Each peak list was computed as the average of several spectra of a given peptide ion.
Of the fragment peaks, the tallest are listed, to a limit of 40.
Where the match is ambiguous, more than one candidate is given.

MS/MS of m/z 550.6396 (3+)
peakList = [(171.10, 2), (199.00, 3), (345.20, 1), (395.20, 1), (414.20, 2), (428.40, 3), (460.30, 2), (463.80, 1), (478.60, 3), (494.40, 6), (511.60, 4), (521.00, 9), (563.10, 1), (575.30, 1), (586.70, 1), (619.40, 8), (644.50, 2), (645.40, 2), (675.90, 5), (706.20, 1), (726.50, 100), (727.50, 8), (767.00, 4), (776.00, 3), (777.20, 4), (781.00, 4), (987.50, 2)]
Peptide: VVTLIHPIAMDDGLR
Probability correct: 0.99
Formula: C73H124N20O21S; Calculated mass: 1648.8971 Da; Share of listed intensity explained: 77%; Backbone bonds with an ion: 6 of 14; Order not fixed by the main ion series: I5-H6, P7-I8, A9-R15
Assigned peaks:
777.20 y7
494.40 y9^2
619.40 y11^2
675.90 y12^2
726.50 y13^2
776.00 y14^2
199.00 b2
767.00 y14-18^2
645.40 b6-18
428.40 b8-18^2
171.10 a2

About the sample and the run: Taxonomy: Escherichia coli. How were the ions fragmented? By CID. Fragments were measured at unit resolution, so match them within 0.5 m/z.